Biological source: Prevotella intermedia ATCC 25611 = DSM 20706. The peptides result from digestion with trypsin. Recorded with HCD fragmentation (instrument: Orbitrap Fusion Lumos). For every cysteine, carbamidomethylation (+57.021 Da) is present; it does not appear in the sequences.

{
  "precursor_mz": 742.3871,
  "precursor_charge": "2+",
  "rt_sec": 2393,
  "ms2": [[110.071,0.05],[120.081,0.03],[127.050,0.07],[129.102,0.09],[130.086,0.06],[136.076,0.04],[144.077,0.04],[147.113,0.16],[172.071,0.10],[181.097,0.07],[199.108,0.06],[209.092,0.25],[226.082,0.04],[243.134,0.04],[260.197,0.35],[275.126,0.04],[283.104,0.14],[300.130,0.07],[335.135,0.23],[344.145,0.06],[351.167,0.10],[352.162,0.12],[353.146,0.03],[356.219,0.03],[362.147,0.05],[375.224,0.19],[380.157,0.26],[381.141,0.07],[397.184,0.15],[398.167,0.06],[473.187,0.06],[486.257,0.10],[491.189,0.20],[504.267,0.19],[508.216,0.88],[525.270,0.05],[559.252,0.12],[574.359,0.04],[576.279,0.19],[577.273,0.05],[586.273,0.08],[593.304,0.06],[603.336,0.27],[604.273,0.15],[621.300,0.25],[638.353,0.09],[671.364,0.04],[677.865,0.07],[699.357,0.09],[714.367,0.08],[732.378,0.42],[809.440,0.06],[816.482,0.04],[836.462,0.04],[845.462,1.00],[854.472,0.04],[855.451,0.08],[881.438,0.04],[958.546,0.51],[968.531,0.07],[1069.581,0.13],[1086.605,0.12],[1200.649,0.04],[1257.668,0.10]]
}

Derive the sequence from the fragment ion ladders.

Given a precursor m/z of 742.3871 and a charge of 2+, the neutral mass equals 1482.760 Da.

y ladder as read from the C-terminus, with water plus a proton (19.018) as the base:
y1 147.113: +128.095 = K
y2 260.197: +113.084 = L/I
y3 375.224: +115.027 = D
y4 504.267: +129.043 = E
y5 603.336: +99.069 = V
y6 732.378: +129.042 = E
y7 845.462: +113.084 = L/I
y8 958.546: +113.084 = L/I
y9 1086.605: +128.059 = Q
y10 1200.649: +114.044 = N
y11 1257.668: +57.019 = G
The gap from the last y ion to the whole peptide (MH+) is 226.10, which corresponds to perhaps E + P (order unknown)

b-ion series, N-terminus onward, starting at 1.007 (a proton):
b? 398.167: +397.160 = a stretch of undetermined residues
b? 881.438: +483.271 = a stretch of undetermined residues

Putting the steps together: {226.10}GNQLLEVEDLK. This is not a full sequence. Read L as L or I.

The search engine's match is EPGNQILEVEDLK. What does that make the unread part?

The gap of 226.10 is EP, calculated 226.095.
The peptide's calculated mass is 1482.757 Da.

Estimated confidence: firm
Fragment annotation:
ion	m/z
y1	147.113
y2	260.197
y3	375.224
y4	504.267
y5	603.336
y6	732.378
y7	845.462
y8	958.546
y9	1086.605
y10	1200.649
y11	1257.668
y12++	677.865
b4	398.167
b8	881.438
y1-H2O	129.102
y1-NH3	130.086
y4-H2O	486.257
y6-H2O	714.367
y9-NH3	1069.581
b2-H2O	209.092
b4-H2O	380.157
b4-NH3	381.141
b5-H2O	508.216
b6-H2O	621.300
a2	199.108
int. GN-CO	144.077
int. GN	172.071
int. LE	243.134
int. GNQ	300.130
int. VED	344.145
int. ILE	356.219
int. PGNQ	397.184
int. EVED	473.187
Likely interfering peptide: HHHLIPLNM(ox)EAVEIGGSIIK, charge 3, m/z 742.07; its peaks: b2 275.126, b4 525.270, y6 574.359, b5 638.353, y8 816.482